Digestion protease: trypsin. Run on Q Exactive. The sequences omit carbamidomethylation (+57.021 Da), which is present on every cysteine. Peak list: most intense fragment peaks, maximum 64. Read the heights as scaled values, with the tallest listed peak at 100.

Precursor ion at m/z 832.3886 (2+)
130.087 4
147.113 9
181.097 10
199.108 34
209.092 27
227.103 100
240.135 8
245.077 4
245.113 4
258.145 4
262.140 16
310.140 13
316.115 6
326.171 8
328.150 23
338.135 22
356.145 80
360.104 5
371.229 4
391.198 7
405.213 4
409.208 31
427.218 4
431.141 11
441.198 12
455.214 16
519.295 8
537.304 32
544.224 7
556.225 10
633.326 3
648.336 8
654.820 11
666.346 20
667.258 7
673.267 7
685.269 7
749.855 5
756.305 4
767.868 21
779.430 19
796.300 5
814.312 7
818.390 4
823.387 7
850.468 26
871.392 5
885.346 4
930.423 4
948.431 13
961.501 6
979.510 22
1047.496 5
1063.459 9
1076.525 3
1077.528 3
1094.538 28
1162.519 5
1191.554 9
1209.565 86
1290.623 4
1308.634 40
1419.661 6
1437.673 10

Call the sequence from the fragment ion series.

Precursor record: m/z 832.3886 | charge 2+ | neutral mass 1662.763 Da.

y series, C-terminal end first, starting from the mass of water plus a proton (19.018):
y1 147.113: +128.095 = K
y2 262.140: +115.027 = D
y3 409.208: +147.068 = F
y4 537.304: +128.096 = K
y5 666.346: +129.042 = E
y6 779.430: +113.084 = L/I
y7 850.468: +71.038 = A
y8 979.510: +129.042 = E
y9 1094.538: +115.028 = D
y10 1209.565: +115.027 = D
y11 1308.634: +99.069 = V
y12 1437.673: +129.039 = E
Step from the final y ion to the whole peptide (MH+): 226.10 = a mass that would fit E + P

The b ions, taken from the N-terminus, build up from a proton (1.007):
b2 227.103: +226.096 = a mass that would fit E + P
b3 356.145: +129.042 = E
b4 455.214: +99.069 = V
b6 685.269: +230.055 = tentatively D + D
b7 814.312: +129.043 = E
b8 885.346: +71.034 = A

Putting the steps together: {226.096}EVDDEALEKFDK. This is not a full sequence. Each L may be isoleucine.

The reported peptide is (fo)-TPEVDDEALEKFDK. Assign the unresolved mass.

226.096 = (fo)-TP (calculated 226.095)
The whole peptide comes to 1662.762 Da, against 1662.763 measured.

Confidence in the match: very likely
Interpreted peaks: 147.113 is y1, 262.140 is y2, 409.208 is y3, 537.304 is y4, 666.346 is y5, 779.430 is y6, 850.468 is y7, 979.510 is y8, 1094.538 is y9, 1209.565 is y10, 1308.634 is y11, 654.820 is y11(2+), 1437.673 is y12, 767.868 is y13(2+), 227.103 is b2, 356.145 is b3, 455.214 is b4, 685.269 is b6, 814.312 is b7, 885.346 is b8, 130.087 is y1-17, 245.113 is y2-17, 391.198 is y3-18, 519.295 is y4-18, 648.336 is y5-18, 961.501 is y8-18, 1076.525 is y9-18, 1191.554 is y10-18, 1290.623 is y11-18, 1419.661 is y12-18, 209.092 is b2-18, 338.135 is b3-18, 667.258 is b6-18, 796.300 is b7-18, 199.108 is a2, 328.150 is a3, 427.218 is a4, 823.387 is precursor-18(2+), 240.135 is internal-EK-18, 245.077 is internal-DE, 258.145 is internal-EK, 316.115 is internal-DEA, 326.171 is internal-PEV, 360.104 is internal-DDE, 371.229 is internal-LEK, 405.213 is internal-EKF, 431.141 is internal-DDEA, 441.198 is internal-PEVD, 556.225 is internal-PEVDD, 1077.528 is y9-18 isotope